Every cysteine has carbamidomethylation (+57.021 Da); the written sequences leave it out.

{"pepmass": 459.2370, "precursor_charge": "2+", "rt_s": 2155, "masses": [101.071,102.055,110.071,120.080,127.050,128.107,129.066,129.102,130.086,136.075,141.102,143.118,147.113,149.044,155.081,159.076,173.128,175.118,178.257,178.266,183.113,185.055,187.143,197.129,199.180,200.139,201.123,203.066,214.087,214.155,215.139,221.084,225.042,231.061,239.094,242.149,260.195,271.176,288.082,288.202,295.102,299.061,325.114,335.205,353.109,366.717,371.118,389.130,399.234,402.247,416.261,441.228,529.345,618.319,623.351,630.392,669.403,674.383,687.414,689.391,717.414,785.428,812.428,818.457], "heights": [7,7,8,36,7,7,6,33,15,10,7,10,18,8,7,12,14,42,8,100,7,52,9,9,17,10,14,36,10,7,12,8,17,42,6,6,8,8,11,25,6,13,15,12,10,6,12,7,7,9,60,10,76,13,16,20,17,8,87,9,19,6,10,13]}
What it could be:
1. DDGTLQLR, confident
Modifications: none; Theoretical neutral mass: 916.4614 Da; Intensity explained: 46%; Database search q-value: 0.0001; Order not fixed by the main ion series: none
Marked peaks:
101.071 imm Q
159.076 internal-GT
175.118 y1
187.143 internal-TL-CO
197.129 internal-TL-H2O
203.066 a2
214.155 internal-LQ-CO
215.139 internal-TL
231.061 b2
242.149 internal-LQ
271.176 y2-NH3
288.082 b3
288.202 y2
335.205 y6-H2O²⁺
371.118 b4-H2O
389.130 b4
399.234 y3-NH3
416.261 y3
529.345 y4
630.392 y5
669.403 y6-H2O
687.414 y6

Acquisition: Experimental condition: organism: Papio (baboon). Digestion: trypsin. The fragmentation method was HCD, and the measurements were made on Orbitrap Fusion Lumos.